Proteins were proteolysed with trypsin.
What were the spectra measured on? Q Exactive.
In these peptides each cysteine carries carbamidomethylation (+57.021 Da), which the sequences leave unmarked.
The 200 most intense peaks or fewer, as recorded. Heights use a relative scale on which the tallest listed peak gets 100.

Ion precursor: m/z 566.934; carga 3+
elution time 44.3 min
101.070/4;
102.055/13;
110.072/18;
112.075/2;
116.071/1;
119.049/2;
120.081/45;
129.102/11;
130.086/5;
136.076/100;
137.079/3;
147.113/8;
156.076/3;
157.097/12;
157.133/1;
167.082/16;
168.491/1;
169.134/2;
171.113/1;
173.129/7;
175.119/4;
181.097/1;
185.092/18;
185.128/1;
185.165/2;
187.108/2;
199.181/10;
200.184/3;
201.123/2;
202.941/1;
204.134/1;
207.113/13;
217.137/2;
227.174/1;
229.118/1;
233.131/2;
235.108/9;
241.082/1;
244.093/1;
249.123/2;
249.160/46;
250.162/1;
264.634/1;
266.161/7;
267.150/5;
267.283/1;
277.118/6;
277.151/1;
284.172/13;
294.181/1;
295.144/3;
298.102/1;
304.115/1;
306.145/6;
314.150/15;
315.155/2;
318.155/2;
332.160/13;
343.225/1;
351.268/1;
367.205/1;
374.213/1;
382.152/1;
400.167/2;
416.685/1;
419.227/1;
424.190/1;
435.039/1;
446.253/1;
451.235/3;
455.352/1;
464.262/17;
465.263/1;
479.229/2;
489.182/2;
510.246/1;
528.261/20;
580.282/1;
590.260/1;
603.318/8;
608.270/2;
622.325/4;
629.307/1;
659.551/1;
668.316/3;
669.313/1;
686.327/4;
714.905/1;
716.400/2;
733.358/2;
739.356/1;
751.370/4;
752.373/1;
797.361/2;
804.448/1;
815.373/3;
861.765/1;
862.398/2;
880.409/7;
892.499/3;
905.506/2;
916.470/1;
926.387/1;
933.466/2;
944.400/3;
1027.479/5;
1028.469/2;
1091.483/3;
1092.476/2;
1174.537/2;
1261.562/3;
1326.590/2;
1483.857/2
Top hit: LYPSFFEEGTPM[Oxidation]HK
How sure: 0.99
Formula: C79H111N17O23S; Explained intensity: 76%; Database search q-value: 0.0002; Protein match: (Fe-S)-binding protein (TPE_1245, S5ZU81); Observed mass: 1697.780 Da
Peak identities: y1+ at 147.113, y2+ at 284.172, y4+ at 528.261, y4++ at 264.634, y5+ at 629.307, y6+ at 686.327, y7+ at 815.373, y9+ at 1091.483, b2+ at 277.151, y1-H2O+ at 129.102, y1-NH3+ at 130.086, y2-H2O+ at 266.161, y4-CH4SO+ at 464.262, y4-H2O+ at 510.246, y6-H2O+ at 668.316, y7-CH4SO+ at 751.370, y7-H2O+ at 797.361, y9-CH4SO+ at 1027.479, a2+ at 249.160, internal PS-CO at 157.097, internal PS-H2O at 167.082, internal PS at 185.092, internal SF-CO at 207.113, internal SF at 235.108, internal FE-CO at 249.123, internal FF-CO at 267.150, internal FE at 277.118, internal FF at 295.144, internal PSF-H2O at 314.150, internal PSF at 332.160, internal PM[Oxidation]H at 382.152, internal FFE at 424.190, internal PSFF at 479.229, internal PSFFE at 608.270, immonium E at 102.055, immonium H at 110.072, immonium F at 120.081, immonium Y at 136.076, immonium Y isotope at 137.079, a2+ isotope at 250.162, internal PSF-H2O isotope at 315.155, y4-CH4SO+ isotope at 465.263, y7-CH4SO+ isotope at 752.373